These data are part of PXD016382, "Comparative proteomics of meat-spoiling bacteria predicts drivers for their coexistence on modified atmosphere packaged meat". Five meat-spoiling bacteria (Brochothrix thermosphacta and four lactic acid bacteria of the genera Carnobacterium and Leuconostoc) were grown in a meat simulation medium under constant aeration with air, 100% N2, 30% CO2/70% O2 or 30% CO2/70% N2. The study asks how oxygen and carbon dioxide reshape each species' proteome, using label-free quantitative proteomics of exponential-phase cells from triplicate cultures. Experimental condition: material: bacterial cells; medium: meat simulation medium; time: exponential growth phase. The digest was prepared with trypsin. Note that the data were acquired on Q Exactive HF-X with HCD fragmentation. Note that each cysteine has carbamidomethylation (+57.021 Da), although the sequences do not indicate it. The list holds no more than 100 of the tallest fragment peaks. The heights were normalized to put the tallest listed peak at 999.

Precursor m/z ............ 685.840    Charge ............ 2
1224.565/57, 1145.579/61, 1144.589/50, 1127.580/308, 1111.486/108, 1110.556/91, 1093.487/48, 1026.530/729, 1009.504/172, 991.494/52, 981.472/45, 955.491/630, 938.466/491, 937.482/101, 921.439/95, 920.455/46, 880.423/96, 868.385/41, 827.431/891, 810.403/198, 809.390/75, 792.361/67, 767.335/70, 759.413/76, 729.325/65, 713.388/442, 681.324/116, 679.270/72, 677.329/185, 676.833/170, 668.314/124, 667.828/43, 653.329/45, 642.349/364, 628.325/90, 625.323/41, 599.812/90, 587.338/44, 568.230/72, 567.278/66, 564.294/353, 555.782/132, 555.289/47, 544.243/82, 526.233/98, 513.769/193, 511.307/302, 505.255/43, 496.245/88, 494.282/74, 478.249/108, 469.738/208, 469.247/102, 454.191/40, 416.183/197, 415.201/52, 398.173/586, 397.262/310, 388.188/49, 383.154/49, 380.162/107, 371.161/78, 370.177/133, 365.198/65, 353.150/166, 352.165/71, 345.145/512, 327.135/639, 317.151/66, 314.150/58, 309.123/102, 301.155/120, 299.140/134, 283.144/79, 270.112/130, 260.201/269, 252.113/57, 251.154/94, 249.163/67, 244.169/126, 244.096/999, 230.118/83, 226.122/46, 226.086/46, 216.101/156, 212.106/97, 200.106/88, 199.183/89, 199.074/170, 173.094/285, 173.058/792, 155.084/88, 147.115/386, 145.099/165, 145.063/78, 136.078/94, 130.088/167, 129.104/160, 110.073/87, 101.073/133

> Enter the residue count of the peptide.
13 residues.

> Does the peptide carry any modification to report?
None.

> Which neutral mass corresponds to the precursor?
Evaluating 2 × (m/z − 1.00728) gives 1369.665 Da.

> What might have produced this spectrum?
* DGATAQNAMNHIK, probability 0.99

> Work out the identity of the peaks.
b3 = 244.096 | y7 = 827.431 | b2 = 173.058 | y9 = 1026.530 | b4-H2O = 327.135 | y8 = 955.491 | b5-H2O = 398.173 | b4 = 345.145 | y8-NH3 = 938.466 | y6 = 713.388 | y1 = 147.115 | y5 = 642.349 | y10^2 = 564.294 | y3 = 397.262 | y10 = 1127.580 | y4 = 511.307 | int(AT) = 173.094 | y2 = 260.201 | y8-NH3^2 = 469.738 | y7-NH3 = 810.403 | b5 = 416.183 | y9^2 = 513.769 | prec-NH3^2 = 677.329 | y9-NH3 = 1009.504 | prec-H2O^2 = 676.833 | y1-NH3 = 130.088 | int(AT-CO) = 145.099 | y1-H2O = 129.104 | a3 = 216.101 | imm. Q = 101.073 | y10-NH3^2 = 555.782 | int(TAQ) = 301.155 | y8^2 = 478.249 | b6-H2O = 526.233 | int(GAT-H2O) = 212.106 | int(HI) = 251.154 | y10-NH3 = 1110.556 | y12^2 = 628.325 | y11^2 = 599.812 | int(MNHI) = 496.245 | int(AT-H2O) = 155.084 | int(AQ) = 200.106 | imm. H = 110.073 | int(GAT) = 230.118 | b6 = 544.243 | int(TAQ-H2O) = 283.144 | a2 = 145.063 | y4-NH3 = 494.282 | a4 = 317.151 | b8 = 729.325 | int(NHI) = 365.198 | int(AQN) = 314.150 | b12 = 1224.565 | int(NH) = 252.113 | int(TAQN) = 415.201 | a5 = 388.188 | int(MNH) = 383.154 | y10-H2O^2 = 555.289 | b3-H2O = 226.086 | y9-NH3^2 = 505.255 | y5-NH3 = 625.323 | int(AMNH) = 454.191